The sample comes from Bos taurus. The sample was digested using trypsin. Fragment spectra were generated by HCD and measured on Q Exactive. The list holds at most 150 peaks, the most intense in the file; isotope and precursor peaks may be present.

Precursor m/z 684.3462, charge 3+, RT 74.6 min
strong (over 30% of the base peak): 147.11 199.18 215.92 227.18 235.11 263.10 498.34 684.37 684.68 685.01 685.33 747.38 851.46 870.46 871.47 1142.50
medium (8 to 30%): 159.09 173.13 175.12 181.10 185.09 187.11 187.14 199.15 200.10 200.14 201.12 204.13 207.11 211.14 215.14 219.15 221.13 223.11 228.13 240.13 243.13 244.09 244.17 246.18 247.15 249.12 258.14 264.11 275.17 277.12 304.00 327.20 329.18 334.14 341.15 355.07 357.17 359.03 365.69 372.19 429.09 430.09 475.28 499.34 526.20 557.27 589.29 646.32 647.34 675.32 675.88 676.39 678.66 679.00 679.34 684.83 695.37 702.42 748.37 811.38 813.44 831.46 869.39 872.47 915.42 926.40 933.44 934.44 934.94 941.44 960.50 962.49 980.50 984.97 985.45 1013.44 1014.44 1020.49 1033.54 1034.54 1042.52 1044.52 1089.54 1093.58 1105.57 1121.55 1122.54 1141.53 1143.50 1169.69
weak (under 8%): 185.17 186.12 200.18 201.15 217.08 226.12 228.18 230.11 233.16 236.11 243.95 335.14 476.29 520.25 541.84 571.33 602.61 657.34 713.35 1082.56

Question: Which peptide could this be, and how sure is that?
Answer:
#1 LLQDYSELEEENISLQK - 0.99

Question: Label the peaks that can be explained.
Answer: 147.11 y1; 199.18 a2; 200.18 a2 isotope; 227.18 b2; 228.18 b2 isotope; 258.14 y2-NH3; 275.17 y2; 475.28 y4; 476.29 y4 isotope; 657.34 y11-H2O 2+; 678.66 p-NH3 3+; 702.42 y6; 813.44 y7-H2O; 831.46 y7; 960.50 y8; 962.49 b8; 1089.54 y9

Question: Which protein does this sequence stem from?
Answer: BICD cargo adaptor 2 (BICD2, G3N3P0), residues 177 to 193.

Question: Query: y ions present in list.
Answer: y1, y2, y4, y6, y7, y8 and y9.

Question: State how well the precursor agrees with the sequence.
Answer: The calculated m/z comes out at 684.3442, for an error of +3.0 ppm.